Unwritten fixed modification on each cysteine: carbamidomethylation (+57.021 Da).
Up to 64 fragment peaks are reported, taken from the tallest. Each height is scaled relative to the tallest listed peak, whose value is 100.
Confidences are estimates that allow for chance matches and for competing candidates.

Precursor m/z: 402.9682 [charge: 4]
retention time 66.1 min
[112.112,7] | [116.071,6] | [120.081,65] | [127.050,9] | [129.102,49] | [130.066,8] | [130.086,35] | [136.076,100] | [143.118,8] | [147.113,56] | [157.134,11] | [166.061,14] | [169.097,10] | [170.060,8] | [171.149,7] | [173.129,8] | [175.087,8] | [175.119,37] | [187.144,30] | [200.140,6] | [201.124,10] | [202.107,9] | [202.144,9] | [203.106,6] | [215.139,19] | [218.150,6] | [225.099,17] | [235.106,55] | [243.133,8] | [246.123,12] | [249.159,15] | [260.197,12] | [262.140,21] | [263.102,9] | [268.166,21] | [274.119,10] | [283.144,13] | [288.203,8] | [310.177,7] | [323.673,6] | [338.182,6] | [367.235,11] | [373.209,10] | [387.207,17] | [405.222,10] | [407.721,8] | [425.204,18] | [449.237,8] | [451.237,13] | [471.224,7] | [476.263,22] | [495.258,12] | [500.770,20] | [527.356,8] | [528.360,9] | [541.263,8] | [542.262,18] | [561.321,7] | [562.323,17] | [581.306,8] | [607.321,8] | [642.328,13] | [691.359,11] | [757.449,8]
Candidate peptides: {"VSHLQAHLNLAYDK": "90%"}
Elemental formula: C72H113N21O21
Mass error: +1.1 ppm
Matched intensity: 32%
Bonds covered: 5 of 13
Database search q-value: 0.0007
Source protein: Lysosomal cobalamin transporter (CELE_Y87G2A.13, Q9U1P9)
Protein positions: 330-343
Observed mass: 1607.844 Da
Order not fixed by the main ion series: V1-H7, L8-N9, L10-A11
Peak annotations: [(147.113, "y1"), (262.140, "y2"), (425.204, "y3"), (387.207, "b7++"), (500.770, "b9++"), (129.102, "y1-H2O"), (130.086, "y1-NH3"), (169.097, "b2-H2O"), (338.182, "int(SHL)"), (136.076, "immonium Y")]

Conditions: Organisms in this study: Caenorhabditis elegans and Homo sapiens. Digestion protease: trypsin. Spectra were recorded on Q Exactive HF using HCD fragmentation.